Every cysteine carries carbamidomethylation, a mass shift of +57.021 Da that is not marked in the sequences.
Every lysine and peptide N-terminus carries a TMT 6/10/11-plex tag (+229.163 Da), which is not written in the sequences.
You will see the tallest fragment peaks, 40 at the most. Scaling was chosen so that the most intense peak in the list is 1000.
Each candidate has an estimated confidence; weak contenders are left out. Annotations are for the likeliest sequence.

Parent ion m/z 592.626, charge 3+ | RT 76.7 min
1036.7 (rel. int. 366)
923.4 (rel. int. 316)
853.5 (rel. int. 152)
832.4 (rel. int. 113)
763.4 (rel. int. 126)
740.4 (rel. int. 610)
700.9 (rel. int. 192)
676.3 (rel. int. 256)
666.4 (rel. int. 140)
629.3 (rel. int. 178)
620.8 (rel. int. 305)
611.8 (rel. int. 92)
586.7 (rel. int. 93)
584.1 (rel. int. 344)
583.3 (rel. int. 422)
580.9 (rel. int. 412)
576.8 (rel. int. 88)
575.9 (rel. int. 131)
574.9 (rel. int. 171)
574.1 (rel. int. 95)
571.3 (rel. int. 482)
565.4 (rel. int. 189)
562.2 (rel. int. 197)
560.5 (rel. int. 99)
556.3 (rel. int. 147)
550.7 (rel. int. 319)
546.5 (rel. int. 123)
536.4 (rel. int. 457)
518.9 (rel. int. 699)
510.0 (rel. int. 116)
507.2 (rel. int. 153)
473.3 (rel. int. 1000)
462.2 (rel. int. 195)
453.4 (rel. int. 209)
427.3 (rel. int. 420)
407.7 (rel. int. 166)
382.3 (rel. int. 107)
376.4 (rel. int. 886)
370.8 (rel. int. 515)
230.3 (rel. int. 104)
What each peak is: 376.4 -> y1, 536.4 -> y2, 740.4 -> y4, 370.8 -> y4^2, 853.5 -> y5, 427.3 -> y5^2, 507.2 -> y6^2, 550.7 -> y7^2, 562.2 -> b4, 676.3 -> b5, 763.4 -> b6, 382.3 -> b6^2, 923.4 -> b7, 462.2 -> b7^2, 1036.7 -> b8, 518.9 -> b8^2, 620.8 -> b10^2, 700.9 -> b11^2, 453.4 -> b7-H2O^2, 510.0 -> b8-H2O^2, 583.3 -> b9-H2O^2, 611.8 -> b10-H2O^2, 586.7 -> precursor-H2O^3
Ranking:
1. GGAFNSCLM[Oxidation]GCK [0.99]
Mods: oxidation on M9 | Calculated mass: 1774.8570 Da | Intensity explained: 64% | Bond coverage: 7 of 11 | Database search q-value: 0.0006 | Species: Paratrimastix pyriformis | Observed mass: 1774.856 Da | Residues whose order the peaks leave open: G1-F4, M9-G10

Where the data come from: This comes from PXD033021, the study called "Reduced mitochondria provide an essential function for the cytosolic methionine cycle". The sample was sourced from Paratrimastix pyriformis. Sample details: material: cells; tmt channels: differential centrifugation subcellular fractions (LOPIT). Protease for the digest: trypsin. For these measurements the instrument was Orbitrap Fusion and fragmentation was done by CID. Fragments were measured at unit resolution, so match them within 0.5 m/z.